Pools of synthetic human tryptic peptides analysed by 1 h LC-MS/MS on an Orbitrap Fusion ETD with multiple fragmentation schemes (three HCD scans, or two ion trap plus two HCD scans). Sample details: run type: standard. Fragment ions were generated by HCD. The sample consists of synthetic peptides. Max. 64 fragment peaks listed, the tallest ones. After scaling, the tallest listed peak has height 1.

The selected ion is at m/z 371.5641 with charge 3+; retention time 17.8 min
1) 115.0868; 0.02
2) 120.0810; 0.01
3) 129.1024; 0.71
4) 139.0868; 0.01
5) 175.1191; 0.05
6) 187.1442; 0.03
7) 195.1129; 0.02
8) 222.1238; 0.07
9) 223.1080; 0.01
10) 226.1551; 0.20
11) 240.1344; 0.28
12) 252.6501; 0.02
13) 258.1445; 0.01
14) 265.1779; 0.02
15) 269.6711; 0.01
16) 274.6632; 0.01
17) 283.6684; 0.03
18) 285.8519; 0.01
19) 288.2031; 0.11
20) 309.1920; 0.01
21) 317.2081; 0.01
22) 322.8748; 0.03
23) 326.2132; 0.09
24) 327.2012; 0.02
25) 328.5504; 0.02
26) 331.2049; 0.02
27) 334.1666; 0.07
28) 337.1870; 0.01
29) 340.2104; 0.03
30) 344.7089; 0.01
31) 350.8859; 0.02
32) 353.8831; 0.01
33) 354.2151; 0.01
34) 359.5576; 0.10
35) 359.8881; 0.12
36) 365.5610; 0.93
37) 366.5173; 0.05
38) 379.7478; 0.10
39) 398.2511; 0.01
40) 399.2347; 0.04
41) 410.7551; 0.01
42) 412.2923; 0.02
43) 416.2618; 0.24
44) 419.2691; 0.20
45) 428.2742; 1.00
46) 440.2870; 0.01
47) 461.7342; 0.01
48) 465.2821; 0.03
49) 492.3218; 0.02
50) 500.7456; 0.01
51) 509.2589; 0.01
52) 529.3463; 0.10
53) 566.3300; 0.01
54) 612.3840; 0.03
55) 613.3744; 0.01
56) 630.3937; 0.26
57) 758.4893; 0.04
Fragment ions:
175.12 y1
226.16 int KP
240.13 b2-H2O
258.14 b2
265.18 y4^2+
283.67 b5-H2O^2+
285.85 y7^3+
288.20 y2
327.20 a3
328.55 y8^3+
337.19 b3-H2O
340.21 b6-H2O^2+
365.56 prec-H2O^3+
379.75 y6^2+
398.25 y3-H2O
399.23 y3-NH3
416.26 y3
419.27 y7-H2O^2+
428.27 y7^2+
440.29 int PKTL
465.28 b4-H2O
492.32 y8^2+
529.35 y4
566.33 b5-H2O
612.38 y5-H2O
630.39 y5
758.49 y6
Rank 1: EKPKTLQLR (99%)
Modified residues: none | Mass error: -0.8 ppm | Intensity explained: 71% | Backbone bonds with an ion: 8 of 8